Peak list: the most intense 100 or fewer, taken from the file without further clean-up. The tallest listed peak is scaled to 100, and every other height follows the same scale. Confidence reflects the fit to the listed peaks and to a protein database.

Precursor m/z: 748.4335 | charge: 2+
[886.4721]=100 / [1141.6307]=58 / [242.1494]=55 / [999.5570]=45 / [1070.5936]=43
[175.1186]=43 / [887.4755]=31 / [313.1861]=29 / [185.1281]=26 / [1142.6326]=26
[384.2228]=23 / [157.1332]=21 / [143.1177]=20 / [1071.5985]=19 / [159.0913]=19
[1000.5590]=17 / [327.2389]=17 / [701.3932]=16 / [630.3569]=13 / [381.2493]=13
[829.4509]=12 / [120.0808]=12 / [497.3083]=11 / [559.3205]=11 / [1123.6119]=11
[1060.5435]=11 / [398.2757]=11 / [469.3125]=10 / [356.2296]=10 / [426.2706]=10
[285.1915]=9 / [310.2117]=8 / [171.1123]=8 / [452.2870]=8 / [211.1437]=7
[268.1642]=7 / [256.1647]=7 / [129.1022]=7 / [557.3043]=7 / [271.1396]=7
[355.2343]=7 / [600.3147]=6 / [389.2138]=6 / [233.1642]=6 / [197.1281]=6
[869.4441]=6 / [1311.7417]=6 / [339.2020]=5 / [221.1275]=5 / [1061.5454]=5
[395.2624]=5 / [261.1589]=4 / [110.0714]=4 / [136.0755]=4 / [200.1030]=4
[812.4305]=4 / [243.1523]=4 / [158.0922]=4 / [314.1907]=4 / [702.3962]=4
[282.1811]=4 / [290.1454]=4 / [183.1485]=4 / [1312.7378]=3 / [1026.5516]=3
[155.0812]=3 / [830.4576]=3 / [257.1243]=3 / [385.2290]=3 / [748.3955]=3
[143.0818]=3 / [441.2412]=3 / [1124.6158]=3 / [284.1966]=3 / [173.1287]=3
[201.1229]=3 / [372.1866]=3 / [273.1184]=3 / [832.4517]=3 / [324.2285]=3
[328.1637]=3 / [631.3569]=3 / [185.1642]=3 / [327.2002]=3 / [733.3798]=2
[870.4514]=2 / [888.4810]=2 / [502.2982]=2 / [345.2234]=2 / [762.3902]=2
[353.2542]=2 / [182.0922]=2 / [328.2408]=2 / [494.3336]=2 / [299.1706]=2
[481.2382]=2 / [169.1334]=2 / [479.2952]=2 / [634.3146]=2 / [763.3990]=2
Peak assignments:
143.0818,AA internal
143.1177,LG-CO internal
157.1332,a2+
158.0922,y1-NH3+
171.1123,LG internal
175.1186,y1+
185.1281,b2+
200.1030,QA internal
242.1494,b3+
243.1523,b3+ 13C
256.1647,IAA internal
257.1243,GQA internal
271.1396,QAA internal
273.1184,y2-NH3+
284.1966,LGI internal
290.1454,y2+
299.1706,IGQ internal
313.1861,GIAA internal
314.1907,GIAA internal 13C
327.2389,a4+
328.1637,GQAA internal
328.2408,a4+ 13C
355.2343,b4+
372.1866,y3-NH3+
389.2138,y3+
398.2757,a5+
426.2706,b5+
469.3125,a6+
479.2952,b6-H2O+
497.3083,b6+
502.2982,y4+
559.3205,y5+
630.3569,y6+
631.3569,y6+ 13C
701.3932,y7+
702.3962,y7+ 13C
812.4305,y8-NH3+
829.4509,y8+
830.4576,y8+ 13C
869.4441,y9-NH3+
870.4514,y9-NH3+ 13C
886.4721,y9+
887.4755,y9+ 13C
888.4810,y9+ 13C2
999.5570,y10+
1000.5590,y10+ 13C
1070.5936,y11+
1071.5985,y11+ 13C
1123.6119,y12-H2O+
1124.6158,y12-H2O+ 13C
1141.6307,y12+
1142.6326,y12+ 13C
1311.7417,y14+
1312.7378,y14+ 13C
Hits: {"ALGIAAIGQAAGIVDR": "99%"}
Molecular formula: C65H114N20O20; Mass error: +0.4 ppm; Explained intensity: 75%; Cleavages seen: 14 of 15; Observed mass: 1494.852 Da; Order not fixed by the main ion series: A1-L2

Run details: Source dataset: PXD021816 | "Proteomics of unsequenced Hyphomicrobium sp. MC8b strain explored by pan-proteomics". The biological source of the sample is Hyphomicrobium sp. MC8b. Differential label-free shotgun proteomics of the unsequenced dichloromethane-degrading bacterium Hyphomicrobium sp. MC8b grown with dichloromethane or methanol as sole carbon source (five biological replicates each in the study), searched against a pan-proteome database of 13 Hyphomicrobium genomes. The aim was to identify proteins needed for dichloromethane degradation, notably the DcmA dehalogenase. Conditions of this sample: strain: MC8b; material: cells; medium: mineral minimal medium; time: exponential phase; genome: PRJEB40967. enzyme=trypsin. Mass spectrometer used: Q Exactive HF.